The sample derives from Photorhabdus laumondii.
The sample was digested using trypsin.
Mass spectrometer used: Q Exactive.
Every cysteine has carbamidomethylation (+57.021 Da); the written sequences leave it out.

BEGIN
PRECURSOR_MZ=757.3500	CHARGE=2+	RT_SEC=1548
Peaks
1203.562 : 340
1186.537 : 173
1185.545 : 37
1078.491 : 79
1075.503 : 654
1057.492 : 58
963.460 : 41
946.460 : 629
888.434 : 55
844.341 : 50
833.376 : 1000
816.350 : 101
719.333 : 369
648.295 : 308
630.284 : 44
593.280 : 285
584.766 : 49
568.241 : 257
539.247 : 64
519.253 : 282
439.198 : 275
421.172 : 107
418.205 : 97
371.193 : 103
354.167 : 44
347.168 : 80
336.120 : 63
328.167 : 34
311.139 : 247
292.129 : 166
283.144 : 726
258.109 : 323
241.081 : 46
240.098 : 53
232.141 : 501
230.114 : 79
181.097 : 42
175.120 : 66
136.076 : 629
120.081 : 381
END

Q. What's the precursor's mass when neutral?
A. (m/z − 1.00728) × 2 = 1512.685 Da.

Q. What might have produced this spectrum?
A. FYQEINAETADGR
Reliability: confident, 99%
Alternative assignments: nothing close

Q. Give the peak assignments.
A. y8 (833.376), a2 (283.144), y10 (1075.503), y9 (946.460), immonium Y (136.076), y2 (232.141), immonium F (120.081), y7 (719.333), y11 (1203.562), internal QE (258.109), y6 (648.295), y11-H2O^2+ (593.280), y5 (519.253), b3 (439.198), b4 (568.241), b2 (311.139), y11-NH3 (1186.537), internal YQ (292.129), internal YQE (421.172), internal QEI (371.193), y8-NH3 (816.350), y4 (418.205), y3 (347.168), b9-H2O (1078.491), internal QE-CO (230.114), y1 (175.120), y10-H2O (1057.492), internal QE-H2O (240.098), y6-H2O (630.284), y11-H2O (1185.545)

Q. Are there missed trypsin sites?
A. The peptide contains none.

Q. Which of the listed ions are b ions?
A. b2, b3 and b4.

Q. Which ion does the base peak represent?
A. m/z 833.376 = y8; the last 8 residues (NAETADGR), charge 1+.